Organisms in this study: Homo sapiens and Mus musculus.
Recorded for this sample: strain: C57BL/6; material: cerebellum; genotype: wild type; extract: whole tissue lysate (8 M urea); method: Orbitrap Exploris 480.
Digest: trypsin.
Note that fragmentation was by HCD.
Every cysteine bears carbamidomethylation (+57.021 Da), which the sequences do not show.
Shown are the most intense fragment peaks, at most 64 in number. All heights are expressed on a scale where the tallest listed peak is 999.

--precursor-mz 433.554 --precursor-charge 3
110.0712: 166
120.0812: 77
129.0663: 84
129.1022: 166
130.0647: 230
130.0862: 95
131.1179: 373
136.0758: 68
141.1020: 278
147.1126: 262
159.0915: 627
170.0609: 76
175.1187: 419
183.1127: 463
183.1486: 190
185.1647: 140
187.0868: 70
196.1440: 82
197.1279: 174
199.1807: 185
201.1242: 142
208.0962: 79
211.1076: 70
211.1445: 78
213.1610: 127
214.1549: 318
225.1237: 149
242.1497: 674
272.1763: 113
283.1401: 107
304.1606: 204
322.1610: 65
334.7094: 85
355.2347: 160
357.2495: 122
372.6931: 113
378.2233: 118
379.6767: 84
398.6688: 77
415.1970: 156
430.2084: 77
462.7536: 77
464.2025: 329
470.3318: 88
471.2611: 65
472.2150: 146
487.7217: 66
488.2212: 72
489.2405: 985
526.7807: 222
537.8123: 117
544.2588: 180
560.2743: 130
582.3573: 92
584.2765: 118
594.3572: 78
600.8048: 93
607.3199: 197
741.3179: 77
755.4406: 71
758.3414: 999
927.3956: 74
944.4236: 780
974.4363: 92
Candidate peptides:
1. LQIWDT[Dehydrated]AGQER, probability 40%
2. LQLWDT[Dehydrated]AGQER, probability 20%
3. IQLWDT[Dehydrated]AGQER, probability 20%
4. LQIWD[Dehydrated]TAGQER, probability 5%
Labelled peaks (top candidate):
* 758.3414 = y(7)
* 489.2405 = y(4)
* 944.4236 = y(8)
* 242.1497 = b(2)
* 159.0915 = Imm-W
* 175.1187 = y(1)
* 464.2025 = y(8)-NH3(2+)
* 214.1549 = a(2)
* 304.1606 = y(2)
* 355.2347 = b(3)
* 415.1970 = y(3)-NH3
* 225.1237 = b(2)-NH3
* 472.2150 = y(4)-NH3
* 560.2743 = y(5)
* 584.2765 = y(10)-H2O(2+)
* 129.0663 = int. AG
* 379.6767 = y(7)(2+)
* 741.3179 = y(7)-NH3
* 927.3956 = y(8)-NH3
* 322.1610 = y(6)(2+)